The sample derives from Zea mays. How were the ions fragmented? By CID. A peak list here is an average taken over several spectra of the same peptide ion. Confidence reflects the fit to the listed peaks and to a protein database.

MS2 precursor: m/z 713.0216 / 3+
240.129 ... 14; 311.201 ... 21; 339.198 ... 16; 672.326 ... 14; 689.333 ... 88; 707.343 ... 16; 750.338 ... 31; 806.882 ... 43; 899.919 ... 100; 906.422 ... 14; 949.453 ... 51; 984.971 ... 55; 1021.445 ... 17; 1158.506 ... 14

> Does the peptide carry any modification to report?
No modifications to list.

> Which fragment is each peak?
899.919 → y14++
689.333 → y17+++
984.971 → y16++
949.453 → y15++
806.882 → y13++
750.338 → y12++
311.201 → a4
1021.445 → y8
339.198 → b4
707.343 → precursor-NH3+++
906.422 → y7
672.326 → y5
240.129 → b3
1158.506 → y9

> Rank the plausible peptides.
APAVWLNVQHDSFYSQFK
P(correct): 99%
Close rivals: none in contention